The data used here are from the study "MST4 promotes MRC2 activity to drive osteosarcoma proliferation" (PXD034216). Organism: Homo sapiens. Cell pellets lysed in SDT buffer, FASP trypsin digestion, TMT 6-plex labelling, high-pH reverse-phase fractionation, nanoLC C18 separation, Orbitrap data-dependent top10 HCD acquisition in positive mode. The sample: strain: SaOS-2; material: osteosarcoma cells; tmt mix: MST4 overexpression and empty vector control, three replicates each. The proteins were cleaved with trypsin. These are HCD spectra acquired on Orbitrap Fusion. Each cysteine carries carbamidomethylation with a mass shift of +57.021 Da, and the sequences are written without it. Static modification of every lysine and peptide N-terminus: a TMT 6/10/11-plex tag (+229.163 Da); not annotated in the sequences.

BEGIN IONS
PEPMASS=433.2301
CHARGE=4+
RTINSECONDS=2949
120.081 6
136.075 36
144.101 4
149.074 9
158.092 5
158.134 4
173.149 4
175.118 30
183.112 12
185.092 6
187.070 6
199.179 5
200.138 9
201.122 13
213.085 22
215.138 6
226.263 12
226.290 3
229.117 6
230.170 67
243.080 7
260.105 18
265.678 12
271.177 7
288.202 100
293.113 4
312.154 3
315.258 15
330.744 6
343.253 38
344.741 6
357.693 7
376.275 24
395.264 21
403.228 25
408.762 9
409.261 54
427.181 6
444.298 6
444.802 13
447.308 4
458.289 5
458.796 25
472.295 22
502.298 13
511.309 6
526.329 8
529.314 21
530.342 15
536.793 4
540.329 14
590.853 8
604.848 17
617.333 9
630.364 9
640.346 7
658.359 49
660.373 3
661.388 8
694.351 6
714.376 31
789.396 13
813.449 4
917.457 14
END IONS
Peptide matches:
1. IEGEMQVPDVDIR, 0.99
Mods: only the fixed ones
Formula: C71[13C]4H125N18[15N]O25S
Calculated mass: 1728.8919 Da
Intensity explained: 59%
Bonds covered: 11 of 12
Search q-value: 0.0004
Protein match: Neuroblast differentiation-associated protein AHNAK (AHNAK, Q09666)
Measured neutral mass: 1728.891 Da
Order taken from the database: P8-D9
Explained peaks: y1-NH3 158.092, y1 175.118, PD-CO internal 185.092, EG internal 187.070, DI-CO internal 201.122, PD internal 213.085, DI internal 229.117, cleaved tag 230.170, MQ internal 260.105, y2-NH3 271.177, y2 288.202, VPD internal 312.154, a1 315.258, b1 343.253, y6²⁺ 357.693, y3 403.228, PDVD internal 427.181, a2 444.298, b2 472.295, y4 502.298, b3-H2O 511.309, b3 529.314, a4 630.364, b4-H2O 640.346, b4 658.359, y6 714.376, b5 789.396, y7 813.449, b6 917.457